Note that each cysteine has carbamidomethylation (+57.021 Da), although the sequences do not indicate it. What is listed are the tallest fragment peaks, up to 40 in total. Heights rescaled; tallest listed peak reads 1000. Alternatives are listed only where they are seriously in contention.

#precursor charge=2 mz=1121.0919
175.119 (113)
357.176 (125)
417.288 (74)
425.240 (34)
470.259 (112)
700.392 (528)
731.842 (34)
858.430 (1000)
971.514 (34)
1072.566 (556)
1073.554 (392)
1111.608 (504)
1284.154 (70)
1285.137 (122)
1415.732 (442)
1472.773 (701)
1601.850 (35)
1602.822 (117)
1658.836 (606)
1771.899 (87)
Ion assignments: y1 = 175.119; b4 = 357.176; b5 = 470.259; y8 = 858.430; y9 = 971.514; y10 = 1072.566; y14 = 1472.773; y16 = 1658.836
Candidate sequences:
* GLADLLGEGPFVTLPLGASEER [probable, 90%]
Modifications: none
Formula: C100H161N25O33
Calculated monoisotopic mass: 2240.1689 Da
Backbone bonds with an ion: 8 of 21
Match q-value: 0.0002
Source protein: Magnesium chelatase, subunit ChII (PP_3506, Q88H59)
Measured neutral mass: 2240.169 Da

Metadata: Sampled organism(s): Pseudomonas putida KT2440. The sample: strain: PaW85 (KT2440 isogenic); material: whole cells; genotype: truA deletion; medium: M9 glucose + casamino acids; time: mid-log phase. The protease here was trypsin. These spectra were measured on LTQ Orbitrap XL.